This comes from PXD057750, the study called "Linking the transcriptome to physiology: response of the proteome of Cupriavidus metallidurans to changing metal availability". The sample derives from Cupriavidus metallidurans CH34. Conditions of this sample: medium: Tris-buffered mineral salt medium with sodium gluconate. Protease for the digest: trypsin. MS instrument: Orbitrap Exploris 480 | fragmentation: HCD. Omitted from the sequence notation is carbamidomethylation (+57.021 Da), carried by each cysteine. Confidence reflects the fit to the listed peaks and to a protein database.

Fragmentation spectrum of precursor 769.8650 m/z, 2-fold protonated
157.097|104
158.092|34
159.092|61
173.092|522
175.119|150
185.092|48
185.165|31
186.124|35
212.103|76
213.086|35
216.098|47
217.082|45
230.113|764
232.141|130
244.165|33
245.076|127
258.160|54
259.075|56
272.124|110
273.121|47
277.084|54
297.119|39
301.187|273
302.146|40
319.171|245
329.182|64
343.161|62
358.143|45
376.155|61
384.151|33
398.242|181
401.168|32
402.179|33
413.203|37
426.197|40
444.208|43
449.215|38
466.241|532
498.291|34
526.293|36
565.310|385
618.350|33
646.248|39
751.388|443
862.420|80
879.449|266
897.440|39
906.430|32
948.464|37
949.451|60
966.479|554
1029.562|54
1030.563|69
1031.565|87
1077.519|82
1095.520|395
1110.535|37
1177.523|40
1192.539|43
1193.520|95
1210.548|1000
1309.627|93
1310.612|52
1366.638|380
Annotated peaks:
y1+ +R	175.119
y2+ +G	232.141
y3+ +S	319.171
y4+ +F	466.241
y5+ +V	565.310
y6+ +W	751.388
y7+ +Q	879.449
y8+ +S	966.479
y9+ +E	1095.520
y10+ +D	1210.548
y11+ +V	1309.627
y12+ +G	1366.638
b2+ +TA	173.092
b3+ +G	230.113
b4+ +V	329.182
b5+ +D	444.208
y1-NH3+	158.092
y3-NH3+	302.146
y4-NH3+	449.215
y7-NH3+	862.420
y8-H2O+	948.464
y8-NH3+	949.451
y9-H2O+	1077.519
y10-H2O+	1192.539
y10-NH3+	1193.520
b3-H2O+	212.103
b5-H2O+	426.197
a4+	301.187
int. GV	157.097
int. SQ	216.098
int. ES	217.082
int. DE	245.076
int. GVD	272.124
int. AGVD	343.161
int. GVDE	401.168
int. SQW	402.179
imm(W)	159.092
Top hit: TAGVDESQWVFSGR
Match confidence: 99%
Modifications: none | Theoretical neutral mass: 1537.7161 Da | Intensity explained: 85% | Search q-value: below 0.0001 | Protein match: Dihydroxy-acid dehydratase (ilvD, Q1LEH9) | Protein positions: 441-454 | Residues the ladder does not order: T1-A2